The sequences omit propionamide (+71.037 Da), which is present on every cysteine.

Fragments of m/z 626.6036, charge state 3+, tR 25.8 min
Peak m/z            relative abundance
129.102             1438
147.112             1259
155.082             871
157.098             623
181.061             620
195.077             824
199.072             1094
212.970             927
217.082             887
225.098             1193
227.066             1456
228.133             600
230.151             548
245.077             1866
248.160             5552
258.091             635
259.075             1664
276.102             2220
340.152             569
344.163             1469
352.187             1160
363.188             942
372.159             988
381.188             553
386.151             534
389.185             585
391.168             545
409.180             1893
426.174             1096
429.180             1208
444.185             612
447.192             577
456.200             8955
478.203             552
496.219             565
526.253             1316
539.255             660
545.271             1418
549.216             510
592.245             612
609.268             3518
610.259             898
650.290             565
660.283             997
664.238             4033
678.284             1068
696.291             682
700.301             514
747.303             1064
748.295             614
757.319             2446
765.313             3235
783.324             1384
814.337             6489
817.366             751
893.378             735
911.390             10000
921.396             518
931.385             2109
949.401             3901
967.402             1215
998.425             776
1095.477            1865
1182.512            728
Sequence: EDLNSHSPSPGGCYDTK - confident, 99%
Formula: C77H116N22O31S
Error: -0.4 ppm
Share of listed intensity explained: 72%
Backbone bonds with an ion: 13 of 16
Protein match: Phospholipase B-like 1 (PLBD1, Q9GL30)
Position in protein: 474-490
Species: Bos taurus
Observed mass: 1876.789 Da
Residues whose order the peaks leave open: E1-D2, L3-S5
Labelled peaks:
y(8): 911.39
y(8)++: 456.20
y(7): 814.34
y(2): 248.16
internal-PGGCYD: 664.24
b(9)-H2O: 949.40
b(7)-H2O: 765.31
y(6): 757.32
internal-SHSP: 409.18
b(2): 245.08
y(10): 1095.48
b(2)-H2O: 227.07
y(1)-H2O: 129.10
b(7): 783.32
y(4): 526.25
y(1): 147.11
b(9): 967.40
internal-SH: 225.10
internal-NSHS: 426.17
b(6)-H2O: 678.28
y(12)++: 660.28
y(3): 363.19
a(2): 217.08
internal-PG: 155.08
y(9): 998.43
y(15)++: 817.37
y(8)-H2O: 893.38
y(11): 1182.51
b(6): 696.29
internal-LN: 228.13
y(8)-H2O++: 447.19
b(3)-H2O: 340.15
y(2)-H2O: 230.15
internal-PGGC: 386.15
y(5): 700.30
internal-PGGCY: 549.22

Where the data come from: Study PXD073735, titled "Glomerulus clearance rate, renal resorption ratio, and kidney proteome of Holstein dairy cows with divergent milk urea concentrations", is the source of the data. This one is from Bos taurus. Sample conditions: strain: German Holstein; material: kidney cortex and medulla; medium: total mixed ration, 15% crude protein. Digestion of the proteins employed trypsin. For these measurements the instrument was Q Exactive HF.